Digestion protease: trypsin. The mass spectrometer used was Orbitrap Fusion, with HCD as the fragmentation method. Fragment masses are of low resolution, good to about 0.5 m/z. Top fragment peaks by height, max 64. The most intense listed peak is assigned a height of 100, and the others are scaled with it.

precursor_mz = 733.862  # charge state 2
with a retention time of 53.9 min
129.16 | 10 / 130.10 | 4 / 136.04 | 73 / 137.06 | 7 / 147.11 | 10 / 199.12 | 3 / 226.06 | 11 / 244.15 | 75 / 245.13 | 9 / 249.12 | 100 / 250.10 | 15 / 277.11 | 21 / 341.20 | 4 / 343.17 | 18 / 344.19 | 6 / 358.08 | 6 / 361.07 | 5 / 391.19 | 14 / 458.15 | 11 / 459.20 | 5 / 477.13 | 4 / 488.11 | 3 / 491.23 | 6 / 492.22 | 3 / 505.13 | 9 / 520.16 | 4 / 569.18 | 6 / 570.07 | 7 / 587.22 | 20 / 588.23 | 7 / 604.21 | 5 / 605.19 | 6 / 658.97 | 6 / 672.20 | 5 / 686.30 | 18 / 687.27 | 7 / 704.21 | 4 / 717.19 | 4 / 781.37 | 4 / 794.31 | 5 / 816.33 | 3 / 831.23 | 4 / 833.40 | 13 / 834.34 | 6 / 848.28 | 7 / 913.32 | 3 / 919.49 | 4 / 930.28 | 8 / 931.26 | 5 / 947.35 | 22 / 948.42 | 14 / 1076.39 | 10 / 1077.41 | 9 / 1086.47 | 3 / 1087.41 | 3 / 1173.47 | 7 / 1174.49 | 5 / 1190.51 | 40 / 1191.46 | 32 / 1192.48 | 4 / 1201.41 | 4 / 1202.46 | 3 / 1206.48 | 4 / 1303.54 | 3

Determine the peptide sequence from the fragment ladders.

Taking the precursor at m/z 733.862 with its charge of 2+, we get a neutral mass of 1465.709 Da.

y ions, from the C-terminus, starting at water plus a proton (19.018):
y1 147.11: +128.09 = K/Q
y2 244.15: +97.04 = P
y3 343.17: +99.02 = V
y4 458.15: +114.98 = D
y5 587.22: +129.07 = E
y6 686.30: +99.08 = V
y7 833.40: +147.10 = F
y8 947.35: +113.95 = N
y9 1076.39: +129.04 = E
y10 1190.51: +114.12 = N
Mass difference, last y ion to MH+: 276.21 = a mass that would fit E + F, or E + M(+15.99), or L/I + Y

With a proton (1.007) as the starting point, the b ladder from the N-terminus reads:
b2 277.11: +276.10 = a mass that would fit E + F, or E + M(+15.99), or L/I + Y
b3 391.19: +114.08 = N
b4 520.16: +128.97 = E
b6 781.37: +261.21 = a mass that would fit F + N, or M(+15.99) + N

Putting the steps together: [gap 276.10]NENFVEDVP(K/Q). This is not a full sequence.

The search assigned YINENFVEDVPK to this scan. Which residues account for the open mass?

The gap of 276.10 is YI, calculated 276.147.
Total: 1465.709 Da calculated, 1465.709 Da from the precursor.

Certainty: almost certain
Interpreted peaks: 147.11 = y1 +K; 244.15 = y2 +P; 343.17 = y3 +V; 458.15 = y4 +D; 587.22 = y5 +E; 686.30 = y6 +V; 833.40 = y7 +F; 947.35 = y8 +N; 1076.39 = y9 +E; 1190.51 = y10 +N; 277.11 = b2 +YI; 391.19 = b3 +N; 520.16 = b4 +E; 781.37 = b6 +NF; 129.16 = y1-H2O; 226.06 = y2-H2O; 569.18 = y5-H2O; 816.33 = y7-NH3; 1173.47 = y10-NH3; 1206.48 = b10-NH3; 249.12 = a2; 459.20 = y4 isotope; 588.23 = y5 isotope; 687.27 = y6 isotope; 834.34 = y7 isotope; 948.42 = y8 isotope; 1077.41 = y9 isotope; 1174.49 = y10-NH3 isotope; 1191.46 = y10 isotope